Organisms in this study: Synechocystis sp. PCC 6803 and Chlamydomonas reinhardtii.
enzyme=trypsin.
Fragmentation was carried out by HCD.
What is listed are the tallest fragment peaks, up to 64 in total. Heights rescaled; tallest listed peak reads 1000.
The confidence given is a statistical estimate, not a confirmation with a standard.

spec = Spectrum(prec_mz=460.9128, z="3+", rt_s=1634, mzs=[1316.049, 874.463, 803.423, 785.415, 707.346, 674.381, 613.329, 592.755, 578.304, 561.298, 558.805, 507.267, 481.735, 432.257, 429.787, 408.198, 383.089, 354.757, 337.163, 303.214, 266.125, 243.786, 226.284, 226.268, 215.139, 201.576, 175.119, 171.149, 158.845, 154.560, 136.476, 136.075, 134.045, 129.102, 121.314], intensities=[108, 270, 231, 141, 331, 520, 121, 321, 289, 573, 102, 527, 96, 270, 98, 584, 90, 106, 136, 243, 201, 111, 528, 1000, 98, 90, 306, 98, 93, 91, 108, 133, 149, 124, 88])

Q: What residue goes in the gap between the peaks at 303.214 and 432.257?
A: Subtraction gives 129.043, which matches the residue mass of glutamate (E) (129.043).

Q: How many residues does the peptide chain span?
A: Peptide length = 12 residues.

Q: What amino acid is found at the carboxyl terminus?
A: Arginine, R.

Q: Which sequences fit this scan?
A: HQAAVAELEEKR
Probability: 99%

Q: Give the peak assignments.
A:
175.12  y1
266.13  b2
303.21  y2
337.16  b3
408.20  b4
432.26  y3
507.27  b5
561.30  y4
578.30  b6
613.33  y11-H2O 2+
674.38  y5
707.35  b7
785.42  y6-H2O
803.42  y6
874.46  y7